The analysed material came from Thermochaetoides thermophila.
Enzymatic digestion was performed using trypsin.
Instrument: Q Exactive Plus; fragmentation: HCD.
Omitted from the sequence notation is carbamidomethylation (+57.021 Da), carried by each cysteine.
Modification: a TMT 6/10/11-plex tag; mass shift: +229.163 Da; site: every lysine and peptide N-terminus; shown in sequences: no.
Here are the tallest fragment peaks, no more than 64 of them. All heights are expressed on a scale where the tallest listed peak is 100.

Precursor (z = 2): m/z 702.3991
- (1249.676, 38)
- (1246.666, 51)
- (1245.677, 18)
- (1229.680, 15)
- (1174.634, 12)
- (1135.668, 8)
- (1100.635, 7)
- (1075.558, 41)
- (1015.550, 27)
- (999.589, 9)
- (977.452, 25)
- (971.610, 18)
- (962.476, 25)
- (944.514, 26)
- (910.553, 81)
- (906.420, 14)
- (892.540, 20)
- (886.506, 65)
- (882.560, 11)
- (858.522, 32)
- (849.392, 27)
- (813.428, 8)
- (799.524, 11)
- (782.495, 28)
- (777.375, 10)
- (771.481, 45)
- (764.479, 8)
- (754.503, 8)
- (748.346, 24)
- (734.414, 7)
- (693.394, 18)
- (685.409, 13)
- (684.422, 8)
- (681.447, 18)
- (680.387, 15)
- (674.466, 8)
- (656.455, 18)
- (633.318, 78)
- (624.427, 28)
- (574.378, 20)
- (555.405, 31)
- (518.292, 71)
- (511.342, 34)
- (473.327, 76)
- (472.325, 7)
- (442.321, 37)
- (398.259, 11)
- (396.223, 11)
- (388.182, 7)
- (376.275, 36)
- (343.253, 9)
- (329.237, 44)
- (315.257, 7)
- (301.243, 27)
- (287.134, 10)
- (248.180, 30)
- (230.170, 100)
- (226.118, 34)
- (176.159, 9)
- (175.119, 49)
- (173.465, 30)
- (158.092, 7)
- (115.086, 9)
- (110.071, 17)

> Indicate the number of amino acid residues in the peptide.
10 amino acid residues.

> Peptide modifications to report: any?
Yes. Reportable: deamidation on N5.

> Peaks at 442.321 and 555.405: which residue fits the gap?
The separation is 113.084, consistent with leucine or isoleucine (L/I) at residue mass 113.084.

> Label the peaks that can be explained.
175.12 y1 +R
518.29 y4 +LTE
633.32 y5 +D
748.35 y6 +N[+0.9840]
849.39 y7 +T
962.48 y8 +L
1075.56 y9 +L
329.24 b1 +V
442.32 b2 +L
555.41 b3 +L
656.46 b4 +T
771.48 b5 +N[+0.9840]
886.51 b6 +D
999.59 b7 +L
1100.64 b8 +T
1229.68 b9 +E
158.09 y1-NH3
287.13 y2-NH3
388.18 y3-NH3
301.24 a1
693.39 precursor-H2O++
230.17 tag ion

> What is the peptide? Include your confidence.
VLLTN[+0.9840]DLTER
Reliability: 99%

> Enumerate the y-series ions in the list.
y1, y4, y5, y6, y7, y8 and y9.

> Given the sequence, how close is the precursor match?
The calculated m/z comes out at 702.4008, for an error of -2.4 ppm.

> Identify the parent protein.
Putative NGG1 interacting factor (CTHT_0016940, G0S2E4, Chaetomium thermophilum), residues 51 to 60.